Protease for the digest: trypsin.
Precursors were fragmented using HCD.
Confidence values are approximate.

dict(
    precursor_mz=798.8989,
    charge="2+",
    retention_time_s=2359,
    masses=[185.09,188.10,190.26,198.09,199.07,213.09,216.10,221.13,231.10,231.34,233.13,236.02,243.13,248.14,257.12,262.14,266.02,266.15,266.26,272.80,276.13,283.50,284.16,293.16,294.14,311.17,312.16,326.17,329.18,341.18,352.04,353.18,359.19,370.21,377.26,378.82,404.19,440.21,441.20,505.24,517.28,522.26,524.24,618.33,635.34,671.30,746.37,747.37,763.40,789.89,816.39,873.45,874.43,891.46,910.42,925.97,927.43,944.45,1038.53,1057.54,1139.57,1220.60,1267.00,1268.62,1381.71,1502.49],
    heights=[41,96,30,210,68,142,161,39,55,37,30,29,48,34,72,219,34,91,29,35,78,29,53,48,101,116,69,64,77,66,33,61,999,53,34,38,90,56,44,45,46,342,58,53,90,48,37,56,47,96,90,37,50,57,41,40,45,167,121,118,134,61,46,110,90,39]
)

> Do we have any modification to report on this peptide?
No modifications to list.

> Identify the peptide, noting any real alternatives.
QSIETFQQLYPDK
Est. probability: 99%
Competing matches: n/a

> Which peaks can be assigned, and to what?
262.14  y(2)+
359.19  y(3)+
522.26  y(4)+
635.34  y(5)+
763.40  y(6)+
891.46  y(7)+
1038.53  y(8)+
1139.57  y(9)+
1268.62  y(10)+
1381.71  y(11)+
216.10  b(2)+
329.18  b(3)+
341.18  y(3)-H2O+
746.37  y(6)-NH3+
873.45  y(7)-H2O+
874.43  y(7)-NH3+
198.09  b(2)-H2O+
199.07  b(2)-NH3+
311.17  b(3)-H2O+
312.16  b(3)-NH3+
440.21  b(4)-H2O+
441.20  b(4)-NH3+
816.39  b(7)-H2O+
944.45  b(8)-H2O+
1057.54  b(9)-H2O+
1220.60  b(10)-H2O+
188.10  a(2)+
789.89  precursor-H2O++
185.09  PD-CO internal
213.09  PD internal
231.10  ET internal
243.13  IE internal
248.14  FQ-CO internal
257.12  QQ internal
276.13  FQ internal
370.21  QQL internal
404.19  FQQ internal
505.24  TFQQ internal
517.28  FQQL internal

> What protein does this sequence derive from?
Outer membrane lipoprotein BamD-like domain-containing protein (CT0017, Q8KGF1), residues 345 to 357.